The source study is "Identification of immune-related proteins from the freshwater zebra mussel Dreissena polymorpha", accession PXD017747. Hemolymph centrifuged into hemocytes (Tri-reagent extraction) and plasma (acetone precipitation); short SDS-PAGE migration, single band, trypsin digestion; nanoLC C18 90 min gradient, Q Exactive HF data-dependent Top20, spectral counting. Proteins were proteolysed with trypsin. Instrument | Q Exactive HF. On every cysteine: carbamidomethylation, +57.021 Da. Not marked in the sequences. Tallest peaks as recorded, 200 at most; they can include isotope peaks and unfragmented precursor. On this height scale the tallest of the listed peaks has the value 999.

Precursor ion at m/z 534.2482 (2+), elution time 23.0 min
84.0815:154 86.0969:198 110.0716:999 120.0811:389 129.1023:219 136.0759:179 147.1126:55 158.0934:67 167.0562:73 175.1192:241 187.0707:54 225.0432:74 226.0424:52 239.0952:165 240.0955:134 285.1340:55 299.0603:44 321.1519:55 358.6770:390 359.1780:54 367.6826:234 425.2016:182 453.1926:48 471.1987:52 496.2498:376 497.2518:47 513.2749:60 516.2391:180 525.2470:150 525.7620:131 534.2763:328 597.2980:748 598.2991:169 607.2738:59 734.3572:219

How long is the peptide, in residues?
Number of residues: 9.

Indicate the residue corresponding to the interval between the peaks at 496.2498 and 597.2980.
Gap 101.0482: threonine (T), residue mass 101.0477.

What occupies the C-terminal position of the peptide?
Arginine (R).

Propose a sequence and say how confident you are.
EGFHTASYR
ID confidence: firm, 99%

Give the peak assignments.
immonium H at 110.07, y5 at 597.30, y6-H2O^2+ at 358.68, immonium F at 120.08, y4 at 496.25, y1 at 175.12, y6^2+ at 367.68, y6 at 734.36, immonium Y at 136.08, y5 M+1 at 598.30, p-H2O^2+ at 525.25, y1-NH3 at 158.09, y2-NH3 at 321.15, internal FH at 285.13, b2 at 187.07, y6-H2O^2+ M+1 at 359.18, b4 at 471.20, b4-H2O at 453.19, y4 M+1 at 497.25

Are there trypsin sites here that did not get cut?
Missed sites: 0.